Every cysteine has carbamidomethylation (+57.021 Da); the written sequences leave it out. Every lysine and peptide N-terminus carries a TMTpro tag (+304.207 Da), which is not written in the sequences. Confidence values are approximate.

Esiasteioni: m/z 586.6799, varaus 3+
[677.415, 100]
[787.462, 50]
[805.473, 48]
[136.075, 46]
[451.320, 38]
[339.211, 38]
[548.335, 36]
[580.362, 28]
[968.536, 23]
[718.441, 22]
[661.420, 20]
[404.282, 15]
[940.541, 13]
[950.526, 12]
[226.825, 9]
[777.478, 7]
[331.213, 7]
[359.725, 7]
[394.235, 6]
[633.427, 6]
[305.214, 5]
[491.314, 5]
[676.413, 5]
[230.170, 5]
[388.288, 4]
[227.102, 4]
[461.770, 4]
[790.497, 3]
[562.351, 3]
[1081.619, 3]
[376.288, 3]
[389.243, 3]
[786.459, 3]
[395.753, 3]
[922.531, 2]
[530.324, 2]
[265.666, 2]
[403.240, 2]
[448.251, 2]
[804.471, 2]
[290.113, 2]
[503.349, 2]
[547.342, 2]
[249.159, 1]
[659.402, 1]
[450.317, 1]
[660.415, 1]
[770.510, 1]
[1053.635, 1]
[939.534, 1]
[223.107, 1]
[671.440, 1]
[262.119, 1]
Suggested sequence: VSGIGSYLPEK
Reliability: 99%
Competing matches: none close
Elemental formula: C68[13C]14H134N14[15N]4O23 | Calculated mass: 1757.0220 Da | Precursor error: -2.4 ppm | Intensity explained: 87% | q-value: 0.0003 | Protein: Beta-ketoacyl-[acyl-carrier-protein] synthase III (fabH, A0A150WE27) | Taxon: Bdellovibrio bacteriovorus | Observed mass: 1757.018 Da | Order not shown by the fragments: none
Peak annotations:
451.320 → y1
580.362 → y2
677.415 → y3
339.211 → y3^2
790.497 → y4
395.753 → y4^2
404.282 → b1
491.314 → b2
548.335 → b3
661.420 → b4
718.441 → b5
805.473 → b6
968.536 → b7
1081.619 → b8
562.351 → y2-18
659.402 → y3-18
530.324 → b3-18
787.462 → b6-18
950.526 → b7-18
376.288 → a1
633.427 → a4
777.478 → a6
940.541 → a7
227.102 → int(PE)
136.075 → imm Y
305.214 → cleaved tag

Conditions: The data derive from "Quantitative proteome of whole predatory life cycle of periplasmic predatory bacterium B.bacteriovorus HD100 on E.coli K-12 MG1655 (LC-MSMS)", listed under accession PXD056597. The material is from Bdellovibrio bacteriovorus HD100. Experimental condition: strain: HD100 and K-12 MG1655; material: cell pellet; genotype: wild type; medium: Ca/HEPES buffer. The sample was digested using trypsin. The mass spectrometer was Orbitrap Fusion Lumos.